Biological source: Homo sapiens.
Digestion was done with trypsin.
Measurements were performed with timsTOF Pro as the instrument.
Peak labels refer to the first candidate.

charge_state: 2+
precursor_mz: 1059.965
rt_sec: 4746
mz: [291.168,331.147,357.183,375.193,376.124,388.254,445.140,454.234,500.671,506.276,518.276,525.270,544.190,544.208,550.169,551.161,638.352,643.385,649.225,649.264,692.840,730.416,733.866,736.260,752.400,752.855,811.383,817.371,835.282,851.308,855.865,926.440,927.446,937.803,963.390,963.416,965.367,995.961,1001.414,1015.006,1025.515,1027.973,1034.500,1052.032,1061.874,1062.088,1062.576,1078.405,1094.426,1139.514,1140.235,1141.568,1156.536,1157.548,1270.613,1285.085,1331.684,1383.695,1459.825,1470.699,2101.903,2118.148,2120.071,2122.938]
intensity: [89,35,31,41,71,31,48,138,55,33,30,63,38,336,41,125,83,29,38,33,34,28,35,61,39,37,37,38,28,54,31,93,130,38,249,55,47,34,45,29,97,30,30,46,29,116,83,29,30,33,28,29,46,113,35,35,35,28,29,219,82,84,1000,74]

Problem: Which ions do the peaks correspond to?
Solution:
y3	291.168
y4	454.234
y5	525.270
y6	638.352
y7	752.400
y8	926.440
y9	1025.515
y10	1156.536
y12	1383.695
y13	1470.699
b3	376.124
b4	550.169
b5	649.225
b6	736.260
b8	963.390
b9	1094.426
y10-NH3	1139.514
precursor-CH4SO²⁺	1027.973
GC(pam)V internal	331.147

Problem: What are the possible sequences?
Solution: (ac)-M(ox)EGC(pam)VSNLMVC(pam)NLAYSGK [confident, 99%]

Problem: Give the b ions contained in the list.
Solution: b3, b4, b5, b6, b8 and b9.

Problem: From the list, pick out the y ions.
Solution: y3, y4, y5, y6, y7, y8, y9, y10, y12 and y13.

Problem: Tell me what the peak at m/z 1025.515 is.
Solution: The signal at m/z 1025.515 corresponds to y9, namely the last 9 residues (VCNLAYSGK), charge 1+.

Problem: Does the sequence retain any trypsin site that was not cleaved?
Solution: No.